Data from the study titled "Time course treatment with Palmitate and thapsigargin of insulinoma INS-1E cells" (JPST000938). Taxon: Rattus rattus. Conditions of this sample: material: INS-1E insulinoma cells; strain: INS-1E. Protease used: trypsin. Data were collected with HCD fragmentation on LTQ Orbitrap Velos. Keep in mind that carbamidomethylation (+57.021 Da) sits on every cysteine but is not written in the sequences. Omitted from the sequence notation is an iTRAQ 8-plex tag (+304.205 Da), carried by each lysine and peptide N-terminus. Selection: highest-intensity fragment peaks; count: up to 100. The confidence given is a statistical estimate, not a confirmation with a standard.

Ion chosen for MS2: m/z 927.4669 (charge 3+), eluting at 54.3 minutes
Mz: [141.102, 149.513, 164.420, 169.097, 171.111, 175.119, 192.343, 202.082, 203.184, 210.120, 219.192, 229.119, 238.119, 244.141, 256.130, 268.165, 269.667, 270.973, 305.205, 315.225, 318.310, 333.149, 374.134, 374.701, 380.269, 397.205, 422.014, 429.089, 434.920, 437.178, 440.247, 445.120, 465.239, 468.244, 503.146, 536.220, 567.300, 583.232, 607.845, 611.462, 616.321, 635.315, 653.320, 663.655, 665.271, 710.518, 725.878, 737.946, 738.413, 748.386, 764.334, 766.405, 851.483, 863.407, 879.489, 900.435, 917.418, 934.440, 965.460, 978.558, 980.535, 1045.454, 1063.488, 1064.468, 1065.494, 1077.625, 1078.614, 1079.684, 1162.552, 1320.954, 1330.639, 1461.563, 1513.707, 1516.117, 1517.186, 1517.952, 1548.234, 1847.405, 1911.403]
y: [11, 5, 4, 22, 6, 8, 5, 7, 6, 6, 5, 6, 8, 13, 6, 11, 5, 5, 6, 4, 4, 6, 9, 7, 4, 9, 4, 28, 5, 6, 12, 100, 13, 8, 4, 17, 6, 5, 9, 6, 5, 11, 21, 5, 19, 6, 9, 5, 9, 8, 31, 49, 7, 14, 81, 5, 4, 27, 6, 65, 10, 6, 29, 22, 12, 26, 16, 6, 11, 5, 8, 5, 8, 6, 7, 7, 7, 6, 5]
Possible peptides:
* CSTLLVVGDNSPAVEAVVECNSR	almost certain, 99%
Mods: only the fixed ones; Molecular formula: C108[13C]7H194N33[15N]O41S2; Share of listed intensity explained: 59%; Cleavages seen: 15 of 22; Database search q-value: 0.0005; Neutral mass: 2779.379 Da; Residues the ladder does not order: S2-T3, G8-S11, P12-A13, C20-S22
Matched peaks: 141.102 -> PA-CO internal; 169.097 -> PA internal; 171.111 -> AV internal; 175.119 -> y1; 202.082 -> NS internal; 229.119 -> VE internal; 238.119 -> SPA-H2O internal; 244.141 -> y2-H2O; 256.130 -> SPA internal; 268.165 -> PAV internal; 374.134 -> GDNS internal; 397.205 -> PAVE internal; 465.239 -> b1; 468.244 -> PAVEA internal; 536.220 -> y4; 635.315 -> b3-H2O; 653.320 -> b3; 665.271 -> y5; 738.413 -> a4; 764.334 -> y6; 766.405 -> b4; 851.483 -> a5; 863.407 -> y7; 879.489 -> b5; 917.418 -> y8-NH3; 934.440 -> y8; 978.558 -> b6; 1063.488 -> y9; 1077.625 -> b7; 1078.614 -> b7 isotope; 1162.552 -> y10; 1330.639 -> y12; 1513.707 -> y14-H2O